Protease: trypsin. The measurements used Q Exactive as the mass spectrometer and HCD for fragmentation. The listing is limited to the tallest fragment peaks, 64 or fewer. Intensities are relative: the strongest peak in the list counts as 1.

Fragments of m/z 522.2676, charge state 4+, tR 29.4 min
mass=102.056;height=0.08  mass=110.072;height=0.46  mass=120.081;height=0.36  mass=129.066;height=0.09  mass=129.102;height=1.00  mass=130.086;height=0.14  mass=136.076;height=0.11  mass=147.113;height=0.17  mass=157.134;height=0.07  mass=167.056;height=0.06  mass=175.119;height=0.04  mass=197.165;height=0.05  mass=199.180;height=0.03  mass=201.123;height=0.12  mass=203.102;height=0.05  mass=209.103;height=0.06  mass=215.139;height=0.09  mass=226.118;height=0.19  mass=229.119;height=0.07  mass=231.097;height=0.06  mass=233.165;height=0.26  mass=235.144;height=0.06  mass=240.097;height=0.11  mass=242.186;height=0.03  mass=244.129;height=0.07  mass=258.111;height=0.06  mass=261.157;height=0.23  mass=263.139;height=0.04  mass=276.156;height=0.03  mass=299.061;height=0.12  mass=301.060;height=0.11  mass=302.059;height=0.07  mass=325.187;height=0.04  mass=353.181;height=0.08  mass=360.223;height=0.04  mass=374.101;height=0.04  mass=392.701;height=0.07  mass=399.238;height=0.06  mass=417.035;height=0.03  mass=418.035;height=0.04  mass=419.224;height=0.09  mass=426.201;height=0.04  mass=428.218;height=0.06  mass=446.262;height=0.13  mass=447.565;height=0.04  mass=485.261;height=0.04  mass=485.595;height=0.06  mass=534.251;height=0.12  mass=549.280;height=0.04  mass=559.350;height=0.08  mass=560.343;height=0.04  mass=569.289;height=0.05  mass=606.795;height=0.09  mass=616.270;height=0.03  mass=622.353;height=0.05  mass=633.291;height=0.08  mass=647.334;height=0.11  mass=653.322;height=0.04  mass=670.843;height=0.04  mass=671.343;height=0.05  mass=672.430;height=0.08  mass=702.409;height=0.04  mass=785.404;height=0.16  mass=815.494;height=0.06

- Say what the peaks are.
    102.06 imm E
  110.07 imm H
  129.10 y1-H2O
  130.09 y1-NH3
  147.11 y1
  242.19 b2
  244.13 y2-NH3
  261.16 y2
  392.70 y7²⁺
  419.22 y4
  428.22 y8²⁺
  447.57 y12³⁺
  485.26 y13³⁺
  485.60 y13³⁺ 13C
  534.25 y5
  549.28 y10²⁺
  569.29 b5-CH4SO
  606.80 y11²⁺
  616.27 b5-NH3
  633.29 b5
  647.33 y6
  653.32 y17³⁺
  670.84 y12²⁺
  671.34 y12²⁺ 13C

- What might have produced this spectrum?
  KLEM[+15.9949]DLKDLEAHIDSANK
Match confidence: 99%

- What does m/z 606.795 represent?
  Ion y11²⁺ is the peak at m/z 606.795: the last 11 residues (DLEAHIDSANK), charge 2+.